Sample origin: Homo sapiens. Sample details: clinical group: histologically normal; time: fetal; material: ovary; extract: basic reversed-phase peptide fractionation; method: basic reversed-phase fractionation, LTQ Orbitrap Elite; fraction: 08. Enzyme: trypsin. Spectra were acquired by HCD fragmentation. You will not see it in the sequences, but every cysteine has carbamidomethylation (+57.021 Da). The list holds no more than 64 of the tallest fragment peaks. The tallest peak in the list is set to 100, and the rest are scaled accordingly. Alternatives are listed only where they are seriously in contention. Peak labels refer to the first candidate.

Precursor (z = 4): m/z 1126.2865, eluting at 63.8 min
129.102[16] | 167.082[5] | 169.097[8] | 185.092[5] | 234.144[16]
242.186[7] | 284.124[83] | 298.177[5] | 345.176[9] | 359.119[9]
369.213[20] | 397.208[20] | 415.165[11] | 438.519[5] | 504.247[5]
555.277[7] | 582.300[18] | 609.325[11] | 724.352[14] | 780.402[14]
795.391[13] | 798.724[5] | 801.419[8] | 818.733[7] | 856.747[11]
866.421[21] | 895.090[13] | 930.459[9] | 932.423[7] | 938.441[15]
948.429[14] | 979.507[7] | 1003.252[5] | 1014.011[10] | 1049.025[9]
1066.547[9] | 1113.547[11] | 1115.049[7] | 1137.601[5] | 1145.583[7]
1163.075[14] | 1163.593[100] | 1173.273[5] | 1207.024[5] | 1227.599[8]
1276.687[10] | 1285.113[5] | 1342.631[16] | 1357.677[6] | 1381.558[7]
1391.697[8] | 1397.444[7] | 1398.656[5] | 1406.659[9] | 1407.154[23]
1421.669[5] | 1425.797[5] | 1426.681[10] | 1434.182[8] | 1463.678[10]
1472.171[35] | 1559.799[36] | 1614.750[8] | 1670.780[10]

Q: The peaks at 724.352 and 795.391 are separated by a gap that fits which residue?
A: Delta = 71.039; match: alanine (A) (residue mass 71.037).

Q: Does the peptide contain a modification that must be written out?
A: Modifications to report: none.

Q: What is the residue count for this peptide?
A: It has 39 residues.

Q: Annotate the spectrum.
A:
ion	m/z
y2	234.144
y5	609.325
y6	724.352
y7	795.391
y8	866.421
y9	979.507
y10	1066.547
y11	1163.593
y11++	582.300
y12	1276.687
y13	1391.697
y15	1559.799
y15++	780.402
y38+++	1463.678
b2	242.186
b7	948.429
b17++	1049.025
b18++	1113.547
b19++	1163.075
b20++	1227.599
b20+++	818.733
b21+++	856.747
b22+++	895.090
b23++	1406.659
b24++	1472.171
y1-H2O	129.102
y3-H2O	345.176
y11-H2O	1145.583
internal PS-H2O	167.082
internal PA	169.097
internal PS	185.092
internal PAD	284.124
internal LPS	298.177
internal END	359.119
internal PSLA	369.213
internal PADL	397.208
internal MPAD	415.165
internal PSLAAD	555.277
b23++ isotope	1407.154

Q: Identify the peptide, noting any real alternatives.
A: {"LKECCEKPLLEKSHCIAEVENDEMPADLPSLAADFVESK": "99%"}